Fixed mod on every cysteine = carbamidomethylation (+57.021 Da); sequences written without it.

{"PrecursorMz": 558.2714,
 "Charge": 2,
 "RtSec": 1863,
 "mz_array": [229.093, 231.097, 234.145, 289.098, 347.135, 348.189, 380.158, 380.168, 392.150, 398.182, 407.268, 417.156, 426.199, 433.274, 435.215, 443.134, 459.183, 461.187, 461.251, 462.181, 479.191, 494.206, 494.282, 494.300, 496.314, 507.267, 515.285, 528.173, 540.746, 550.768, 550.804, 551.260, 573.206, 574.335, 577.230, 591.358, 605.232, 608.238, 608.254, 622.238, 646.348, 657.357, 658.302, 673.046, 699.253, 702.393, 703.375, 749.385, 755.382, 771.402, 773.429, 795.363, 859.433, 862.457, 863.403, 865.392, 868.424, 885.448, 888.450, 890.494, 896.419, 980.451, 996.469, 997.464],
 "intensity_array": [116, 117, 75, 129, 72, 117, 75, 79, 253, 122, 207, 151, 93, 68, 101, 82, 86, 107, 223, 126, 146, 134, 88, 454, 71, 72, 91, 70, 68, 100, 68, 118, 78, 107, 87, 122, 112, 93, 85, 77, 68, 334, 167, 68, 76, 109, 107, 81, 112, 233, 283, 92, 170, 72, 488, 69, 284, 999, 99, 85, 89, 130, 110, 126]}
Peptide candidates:
1. TENNYSFIK, 0.99
Calculated monoisotopic mass: 1114.5295 Da; Error: -1.1 ppm; Explained intensity: 37%; Backbone bonds with an ion: 5 of 8; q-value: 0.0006; Residues the ladder does not order: T1-E2, F7-K9
Fragment annotation:
y7: 885.45
y4: 494.30
y5: 657.36
y7-NH3: 868.42
y6: 771.40
y3: 407.27
internal NNYS: 479.19
y8-NH3: 997.46
b2: 231.10
internal SFI: 348.19
b5-NH3: 605.23
y8-H2O: 996.47
b4: 459.18
b5: 622.24

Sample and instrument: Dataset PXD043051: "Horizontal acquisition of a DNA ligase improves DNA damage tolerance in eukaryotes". Species of origin: Adineta vaga. Cleavage enzyme: trypsin. Analysis was carried out on timsTOF Pro.